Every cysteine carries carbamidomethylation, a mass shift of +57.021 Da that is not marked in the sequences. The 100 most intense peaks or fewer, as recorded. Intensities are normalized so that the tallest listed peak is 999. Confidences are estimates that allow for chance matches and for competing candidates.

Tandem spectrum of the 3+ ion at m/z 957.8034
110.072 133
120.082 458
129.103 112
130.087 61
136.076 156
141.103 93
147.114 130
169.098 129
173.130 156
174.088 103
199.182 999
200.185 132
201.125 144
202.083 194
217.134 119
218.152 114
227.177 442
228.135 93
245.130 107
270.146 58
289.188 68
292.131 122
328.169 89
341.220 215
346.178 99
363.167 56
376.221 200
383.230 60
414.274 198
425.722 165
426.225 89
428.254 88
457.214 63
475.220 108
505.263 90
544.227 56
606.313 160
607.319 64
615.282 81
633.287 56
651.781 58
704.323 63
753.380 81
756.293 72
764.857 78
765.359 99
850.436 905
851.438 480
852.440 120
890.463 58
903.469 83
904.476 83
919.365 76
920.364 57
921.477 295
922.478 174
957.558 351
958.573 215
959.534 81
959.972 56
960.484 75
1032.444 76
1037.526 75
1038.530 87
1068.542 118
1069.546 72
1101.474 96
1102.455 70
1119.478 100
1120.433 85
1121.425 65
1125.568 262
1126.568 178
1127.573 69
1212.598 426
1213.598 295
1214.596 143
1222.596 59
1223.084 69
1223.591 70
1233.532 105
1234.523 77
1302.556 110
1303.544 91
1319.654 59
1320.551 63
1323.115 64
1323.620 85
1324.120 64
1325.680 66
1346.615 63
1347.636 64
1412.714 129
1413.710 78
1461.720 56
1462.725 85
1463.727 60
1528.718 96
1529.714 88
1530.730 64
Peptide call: LINSPDYNHEYLSISGFAPFTESAAK (secure, 99%)
Modifications: none | Calculated mass: 2870.3763 Da | Precursor error: +4.2 ppm | Protein: Aspartate aminotransferase (AAT21, Q59N40) | Precursor neutral mass: 2870.388 Da
Explained peaks:
  199.182 a2
  850.436 y8
  851.438 y8 isotope
  120.082 F immonium
  227.177 b2
  1212.598 y12
  1213.598 y12 isotope
  921.477 y9
  1125.568 y11
  341.220 b3
  376.221 y4
  202.083 int. NS
  1126.568 y11 isotope
  922.478 y9 isotope
  425.722 y8 2+
  606.313 y6
  136.076 Y immonium
  201.125 y2-NH3
  1214.596 y12 2nd isotope
  110.072 H immonium
  200.185 a2 isotope
  147.114 y1
  1412.714 y14
  169.098 int. AP
  292.131 int. SGF
  852.440 y8 2nd isotope
  217.134 int. PF-CO
  1068.542 y10
  218.152 y2
  129.103 y1-H2O
  475.220 int. PFTE
  245.130 int. PF
  174.088 int. NS-CO
  346.178 int. PFT
  765.359 b13-NH3 2+
  1528.718 b13-H2O
  141.103 int. AP-CO
  228.135 int. IN
  505.263 y5
  426.225 y8 2+ isotope
  328.169 int. PFT-H2O
  428.254 b4
  1529.714 b13-H2O isotope
  1323.620 y24 2+ isotope
  904.476 y9-H2O isotope
  903.469 y9-H2O
  753.380 y7
  764.857 b13-H2O 2+
  1413.710 y14 isotope
  1069.546 y10 isotope
  1127.573 y11 2nd isotope
  289.188 y3
  1325.680 y13
  1323.115 y24 2+
  1324.120 y24 2+ 2nd isotope
  1530.730 b13-H2O 2nd isotope
  607.319 y6 isotope
  1346.615 b11
  130.087 y1-NH3
  363.167 int. SGFA

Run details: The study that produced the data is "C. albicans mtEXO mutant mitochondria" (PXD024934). Organism of origin: Candida albicans. Conditions of this sample: material: isolated mitochondria; extract: FASP trypsin digest. The proteins underwent trypsin digestion. Fragment spectra were generated by HCD and measured on LTQ Orbitrap Elite.